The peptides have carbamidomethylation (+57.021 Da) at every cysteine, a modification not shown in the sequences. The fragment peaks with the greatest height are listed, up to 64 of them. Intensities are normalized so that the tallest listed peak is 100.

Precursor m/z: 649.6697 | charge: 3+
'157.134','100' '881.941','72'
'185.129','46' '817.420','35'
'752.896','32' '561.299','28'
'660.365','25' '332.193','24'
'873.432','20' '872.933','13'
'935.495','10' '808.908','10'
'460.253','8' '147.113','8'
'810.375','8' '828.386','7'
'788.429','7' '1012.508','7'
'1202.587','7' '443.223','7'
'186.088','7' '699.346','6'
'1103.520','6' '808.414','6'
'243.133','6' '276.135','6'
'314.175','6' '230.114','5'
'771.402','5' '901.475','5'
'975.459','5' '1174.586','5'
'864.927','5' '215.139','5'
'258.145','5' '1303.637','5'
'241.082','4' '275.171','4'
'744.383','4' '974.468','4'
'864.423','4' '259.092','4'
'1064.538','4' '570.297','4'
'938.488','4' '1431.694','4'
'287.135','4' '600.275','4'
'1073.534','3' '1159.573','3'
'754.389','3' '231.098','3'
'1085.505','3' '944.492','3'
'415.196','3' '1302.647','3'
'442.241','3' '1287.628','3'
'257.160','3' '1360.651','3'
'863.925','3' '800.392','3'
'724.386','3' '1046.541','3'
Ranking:
* ALEEGQRVEFQVTQGQK: 99%
Modifications: none; Monoisotopic mass: 1945.9858 Da; Precursor mass error: +0.8 ppm; Explained intensity: 84%; Protein match: Cold-shock protein nucleic acid-binding domain (cspD, Q0RT26); Residues: 41-57; Order not shown by the fragments: Q6-V8
Fragment matches: y1 at 147.113, y2 at 275.171, y3 at 332.193, y4 at 460.253, y5 at 561.299, y6 at 660.365, y7 at 788.429, y8 at 935.495, y9 at 1064.538, y12++ at 724.386, y13++ at 752.896, y14++ at 817.420, y15++ at 881.941, y16++ at 938.488, b2 at 185.129, b3 at 314.175, b8++ at 442.241, b9 at 1012.508, b10 at 1159.573, b11 at 1287.628, b13++ at 744.383, b14++ at 808.414, y2-H2O at 257.160, y2-NH3 at 258.145, y4-NH3 at 443.223, y7-NH3 at 771.402, y14-NH3++ at 808.908, y15-H2O++ at 872.933, y15-NH3++ at 873.432, a2 at 157.134, internal GQ at 186.088, internal LE-CO at 215.139, internal TQ at 230.114, internal EE-CO at 231.098, internal EE-H2O at 241.082, internal LE at 243.133, internal EE at 259.092, internal FQ at 276.135, internal TQG at 287.135, internal TQGQ at 415.196

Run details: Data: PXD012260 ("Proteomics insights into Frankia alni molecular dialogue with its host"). Origin (species): Frankia alni ACN14a. Conditions of this sample: strain: ACN14a. Proteins were proteolysed with trypsin. Recorded on Q Exactive.